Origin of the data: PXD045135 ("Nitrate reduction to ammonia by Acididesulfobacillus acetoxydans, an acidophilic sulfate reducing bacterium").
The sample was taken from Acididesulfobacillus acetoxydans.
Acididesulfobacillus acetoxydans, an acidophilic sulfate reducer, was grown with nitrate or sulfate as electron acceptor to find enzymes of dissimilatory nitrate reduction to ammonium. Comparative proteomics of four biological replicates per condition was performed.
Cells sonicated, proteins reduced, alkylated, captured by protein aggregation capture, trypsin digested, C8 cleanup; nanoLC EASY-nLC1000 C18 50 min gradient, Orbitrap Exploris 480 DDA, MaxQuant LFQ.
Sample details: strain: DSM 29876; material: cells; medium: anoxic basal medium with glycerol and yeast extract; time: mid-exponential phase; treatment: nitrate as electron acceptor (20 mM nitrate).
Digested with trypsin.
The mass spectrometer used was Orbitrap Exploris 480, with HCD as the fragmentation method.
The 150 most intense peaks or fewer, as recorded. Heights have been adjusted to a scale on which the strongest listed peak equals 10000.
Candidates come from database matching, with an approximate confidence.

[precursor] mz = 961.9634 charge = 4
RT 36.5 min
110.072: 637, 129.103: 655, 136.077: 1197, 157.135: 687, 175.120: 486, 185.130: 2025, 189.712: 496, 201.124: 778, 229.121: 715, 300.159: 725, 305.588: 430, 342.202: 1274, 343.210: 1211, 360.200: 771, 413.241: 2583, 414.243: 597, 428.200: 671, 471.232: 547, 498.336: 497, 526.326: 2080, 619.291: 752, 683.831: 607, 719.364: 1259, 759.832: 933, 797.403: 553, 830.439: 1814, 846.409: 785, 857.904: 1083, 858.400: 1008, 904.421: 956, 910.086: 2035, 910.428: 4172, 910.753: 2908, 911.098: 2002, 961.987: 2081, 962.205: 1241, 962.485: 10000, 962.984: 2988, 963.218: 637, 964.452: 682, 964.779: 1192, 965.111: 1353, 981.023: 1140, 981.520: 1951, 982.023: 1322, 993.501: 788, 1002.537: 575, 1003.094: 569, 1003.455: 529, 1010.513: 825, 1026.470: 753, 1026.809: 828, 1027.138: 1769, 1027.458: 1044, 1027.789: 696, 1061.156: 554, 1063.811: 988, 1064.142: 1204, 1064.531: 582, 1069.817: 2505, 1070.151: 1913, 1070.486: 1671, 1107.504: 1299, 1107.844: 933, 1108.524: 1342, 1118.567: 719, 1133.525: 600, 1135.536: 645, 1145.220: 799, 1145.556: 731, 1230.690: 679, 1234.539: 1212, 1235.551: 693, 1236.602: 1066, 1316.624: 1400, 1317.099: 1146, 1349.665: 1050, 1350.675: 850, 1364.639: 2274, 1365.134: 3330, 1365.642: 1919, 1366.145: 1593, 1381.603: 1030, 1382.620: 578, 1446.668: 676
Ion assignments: Imm-H (110.072) | Imm-Y (136.077) | a2 (157.135) | y1 (175.120) | b2 (185.130) | ALD internal (300.159) | y3 (360.200) | b4 (413.241) | b4 isotope (414.243) | b5 (526.326) | y6 (619.291) | y14^2 (759.832) | y8 (846.409) | y16^2 (857.904) | y16^2 isotope (858.400) | y24^3 (910.086) | y24^3 isotope (910.428) | y25^3 (964.452) | y25^3 isotope (964.779) | y25^3 2nd isotope (965.111) | y27^3 (1026.470) | y27^3 isotope (1026.809) | y27^3 2nd isotope (1027.138) | y12 (1234.539) | y12 isotope (1235.551) | y24^2 (1364.639) | y24^2 isotope (1365.134) | y24^2 2nd isotope (1365.642) | y24^2 3rd isotope (1366.145) | y13 (1381.603)
Suggested sequence: LALDLIEADYPPEHYNIYPVHFTDGDNIGSDNAR
Confidence: 90%
PTMs: none
Calculated monoisotopic mass: 3843.8016 Da
Precursor mass error: +5.9 ppm
Intensity explained: 38%
Cleavages seen: 14 of 33
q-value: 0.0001